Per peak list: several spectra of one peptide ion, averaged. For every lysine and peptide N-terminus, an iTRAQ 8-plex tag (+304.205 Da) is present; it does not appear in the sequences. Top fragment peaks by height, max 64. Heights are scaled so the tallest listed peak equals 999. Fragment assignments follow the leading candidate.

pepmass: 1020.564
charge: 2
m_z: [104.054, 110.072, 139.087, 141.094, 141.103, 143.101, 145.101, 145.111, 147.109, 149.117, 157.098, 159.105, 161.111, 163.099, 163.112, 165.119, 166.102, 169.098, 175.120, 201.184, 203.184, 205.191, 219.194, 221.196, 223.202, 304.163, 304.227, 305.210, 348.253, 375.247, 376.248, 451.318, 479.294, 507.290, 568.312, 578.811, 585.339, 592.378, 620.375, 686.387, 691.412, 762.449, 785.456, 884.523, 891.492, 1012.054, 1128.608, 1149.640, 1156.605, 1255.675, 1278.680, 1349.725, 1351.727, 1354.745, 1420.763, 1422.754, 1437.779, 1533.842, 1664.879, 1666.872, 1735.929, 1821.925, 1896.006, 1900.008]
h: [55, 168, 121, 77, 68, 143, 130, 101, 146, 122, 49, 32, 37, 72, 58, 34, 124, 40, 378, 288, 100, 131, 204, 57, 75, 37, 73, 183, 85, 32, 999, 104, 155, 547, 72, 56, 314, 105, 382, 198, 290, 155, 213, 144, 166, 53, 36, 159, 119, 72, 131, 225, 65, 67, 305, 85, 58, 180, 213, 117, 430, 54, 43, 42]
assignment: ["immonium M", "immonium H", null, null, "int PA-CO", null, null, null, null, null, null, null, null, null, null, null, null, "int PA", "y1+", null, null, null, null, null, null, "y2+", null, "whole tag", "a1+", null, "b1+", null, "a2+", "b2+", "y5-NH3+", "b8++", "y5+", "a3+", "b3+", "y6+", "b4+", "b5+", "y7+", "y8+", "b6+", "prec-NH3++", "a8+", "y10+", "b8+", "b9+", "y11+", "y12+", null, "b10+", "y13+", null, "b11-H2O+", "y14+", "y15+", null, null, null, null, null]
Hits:
* AMLAAEQHVVTPALER | high
Mods: only the fixed ones
Formula: C82[13C]7H150N25[15N]O26S
Monoisotopic mass: 2039.1140 Da
Intensity explained: 67%
Bond coverage: 12 of 15
Taxon: Escherichia coli
Order not fixed by the main ion series: Q7-H8, P12-L14

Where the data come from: The biological source of the sample is Escherichia coli. Fragmentation was carried out by HCD.